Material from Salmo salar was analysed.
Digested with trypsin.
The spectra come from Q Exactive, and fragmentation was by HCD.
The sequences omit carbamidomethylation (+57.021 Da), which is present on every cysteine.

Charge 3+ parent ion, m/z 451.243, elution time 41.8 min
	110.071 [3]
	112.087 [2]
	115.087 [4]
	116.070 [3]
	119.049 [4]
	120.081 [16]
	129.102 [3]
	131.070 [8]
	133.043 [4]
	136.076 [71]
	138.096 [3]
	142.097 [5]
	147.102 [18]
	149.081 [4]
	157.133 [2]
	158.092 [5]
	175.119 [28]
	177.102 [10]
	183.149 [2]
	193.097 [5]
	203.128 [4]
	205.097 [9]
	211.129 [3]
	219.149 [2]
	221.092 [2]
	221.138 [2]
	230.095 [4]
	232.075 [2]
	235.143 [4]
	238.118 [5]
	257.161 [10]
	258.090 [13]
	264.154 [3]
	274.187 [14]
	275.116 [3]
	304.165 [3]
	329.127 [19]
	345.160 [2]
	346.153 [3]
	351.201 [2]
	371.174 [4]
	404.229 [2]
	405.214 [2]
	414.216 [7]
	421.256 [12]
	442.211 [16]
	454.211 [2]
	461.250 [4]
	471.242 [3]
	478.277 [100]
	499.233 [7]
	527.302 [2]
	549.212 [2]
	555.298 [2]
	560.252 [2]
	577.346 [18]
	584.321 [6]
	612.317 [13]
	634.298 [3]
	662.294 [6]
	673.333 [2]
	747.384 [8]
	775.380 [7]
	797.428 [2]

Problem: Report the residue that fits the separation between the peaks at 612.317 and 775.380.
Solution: A difference of 163.063 is observed; it matches tyrosine (Y), residue mass 163.063.

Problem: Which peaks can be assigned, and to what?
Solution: 175.119 y1 +R, 274.187 y2 +V, 421.256 y3 +F, 211.129 y3²⁺, 478.277 y4 +G, 577.346 y5 +V, 797.428 y7 +GY, 371.174 b3 +LPC, 442.211 b4 +A, 555.298 b5 +I, 612.317 b6 +G, 775.380 b7 +Y, 158.092 y1-NH3, 257.161 y2-NH3, 404.229 y3-NH3, 461.250 y4-NH3, 183.149 a2, 414.216 a4, 527.302 a5, 584.321 a6, 747.384 a7, 177.102 int GF-CO, 193.097 int GY-CO, 205.097 int GF, 221.092 int GY, 230.095 int PC-CO, 232.075 int CA, 258.090 int PC, 304.165 int VGF, 329.127 int PCA, 345.160 int CAI, 405.214 int AIGY, 499.233 int PCAIG, 662.294 int PCAIGY, 112.087 immonium R-NH3, 120.081 immonium F, 133.043 immonium C(cam), 136.076 immonium Y

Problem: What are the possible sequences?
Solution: LPCAIGYVGFVR
Chance of being right: 99%

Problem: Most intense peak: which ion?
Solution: m/z 478.277 represents y4, namely the last 4 residues (GFVR), charge 1+.